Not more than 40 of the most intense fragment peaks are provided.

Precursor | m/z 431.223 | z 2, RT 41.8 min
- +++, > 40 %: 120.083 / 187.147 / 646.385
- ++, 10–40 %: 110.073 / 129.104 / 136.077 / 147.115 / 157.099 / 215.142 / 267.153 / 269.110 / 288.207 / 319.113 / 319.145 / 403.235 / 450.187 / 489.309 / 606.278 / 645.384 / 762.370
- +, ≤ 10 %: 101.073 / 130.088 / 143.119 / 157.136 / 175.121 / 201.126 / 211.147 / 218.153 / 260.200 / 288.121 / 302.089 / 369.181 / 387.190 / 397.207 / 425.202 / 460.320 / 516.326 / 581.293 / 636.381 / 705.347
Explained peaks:
- 319.15: y2 +HY
- 450.19: y3 +M
- 606.28: y5 +GV
- 705.35: y6 +V
- 762.37: y7 +G
- 157.10: b2 +VG
- 129.10: a2
- 425.20: int. GVMH
- 110.07: imm H
- 136.08: imm Y
Possible peptides: {"VGVGVMHY": 0.99}
Modified residues: none; Matched intensity: 32%; Neutral mass: 860.431 Da; Order not shown by the fragments: G4-V5, H7-Y8

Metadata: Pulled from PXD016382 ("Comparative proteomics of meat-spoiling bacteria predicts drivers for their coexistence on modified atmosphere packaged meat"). Sample conditions: material: bacterial cells; medium: meat simulation medium; time: exponential growth phase. Digestion was done with trypsin. Instrument = Q Exactive HF-X; fragmentation = HCD.